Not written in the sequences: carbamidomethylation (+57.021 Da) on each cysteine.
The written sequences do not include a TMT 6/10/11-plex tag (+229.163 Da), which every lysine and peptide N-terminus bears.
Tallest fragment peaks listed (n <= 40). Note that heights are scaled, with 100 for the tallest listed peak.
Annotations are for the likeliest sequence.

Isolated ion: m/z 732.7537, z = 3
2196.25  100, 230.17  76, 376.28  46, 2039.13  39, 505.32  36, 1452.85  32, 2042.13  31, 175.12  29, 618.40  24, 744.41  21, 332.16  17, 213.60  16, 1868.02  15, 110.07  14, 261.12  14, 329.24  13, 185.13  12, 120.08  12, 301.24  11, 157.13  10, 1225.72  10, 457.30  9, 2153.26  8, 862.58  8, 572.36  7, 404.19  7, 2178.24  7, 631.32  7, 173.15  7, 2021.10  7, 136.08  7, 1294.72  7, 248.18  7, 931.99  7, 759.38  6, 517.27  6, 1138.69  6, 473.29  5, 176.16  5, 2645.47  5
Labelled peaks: 120.08 imm. F | 230.17 tag ion | 301.24 a1 | 329.24 b1 | 376.28 y1 | 473.29 b3 | 572.36 b4 | 744.41 b6 | 862.58 y3 | 1138.69 y5 | 1225.72 y6 | 1452.85 y8 | 1868.02 y13 | 2196.25 p
Sequence: VSGVGN[+0.9840]NISFEEKK, 98%
Mods: deamidation on N6
Formula: C89[13C]12H165N20[15N]3O30
Mass error: -0.6 ppm
Share of listed intensity explained: 51%
Bond coverage: 8 of 13
Protein match: Alpha-2-macroglobulin-like protein 1 (A2ML1, A8K2U0)
Position in protein: 98-111
Taxon: Homo sapiens
Observed mass: 2195.239 Da

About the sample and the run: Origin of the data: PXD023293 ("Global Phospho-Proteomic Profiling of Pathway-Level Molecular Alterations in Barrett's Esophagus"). The sample analysed here came from Homo sapiens. Experimental condition: material: esophageal biopsy; multiplexed: Barrett's esophagus, paired adjacent normal and non-Barrett's control biopsies. Enzyme used for proteolysis: trypsin. What were the spectra measured on? Q Exactive HF-X. Fragment peaks have been charge-reduced to 1+ wherever their charge could be determined.